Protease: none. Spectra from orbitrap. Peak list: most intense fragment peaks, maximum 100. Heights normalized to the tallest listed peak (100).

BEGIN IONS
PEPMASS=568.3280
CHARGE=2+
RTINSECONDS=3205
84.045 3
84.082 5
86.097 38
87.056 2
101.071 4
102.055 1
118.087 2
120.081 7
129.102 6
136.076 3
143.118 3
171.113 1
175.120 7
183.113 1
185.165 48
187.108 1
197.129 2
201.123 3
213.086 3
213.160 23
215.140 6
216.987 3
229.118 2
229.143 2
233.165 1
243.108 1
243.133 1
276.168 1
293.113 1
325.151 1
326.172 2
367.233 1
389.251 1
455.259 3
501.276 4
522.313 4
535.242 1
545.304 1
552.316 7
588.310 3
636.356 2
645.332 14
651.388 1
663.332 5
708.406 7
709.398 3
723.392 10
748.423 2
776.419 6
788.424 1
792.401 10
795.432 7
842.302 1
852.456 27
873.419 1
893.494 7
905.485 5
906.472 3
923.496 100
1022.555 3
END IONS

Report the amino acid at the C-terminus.
That is arginine (R).

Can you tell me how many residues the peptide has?
Its length is 11 residues.

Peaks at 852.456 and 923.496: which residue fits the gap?
Gap 71.040: alanine (A), residue mass 71.037.

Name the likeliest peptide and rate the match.
LVAGSGVYITR
Match probability: 0.99

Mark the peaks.
86.097 -> Imm-L/I | 136.076 -> Imm-Y | 143.118 -> int VA-CO | 171.113 -> int VA | 175.120 -> y1 | 185.165 -> a2 | 197.129 -> int IT-H2O | 213.160 -> b2 | 215.140 -> int IT | 276.168 -> y2 | 389.251 -> y3 | 552.316 -> y4 | 651.388 -> y5 | 708.406 -> y6 | 795.432 -> y7 | 852.456 -> y8 | 905.485 -> y9-H2O | 906.472 -> y9-NH3 | 923.496 -> y9

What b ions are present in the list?
b2.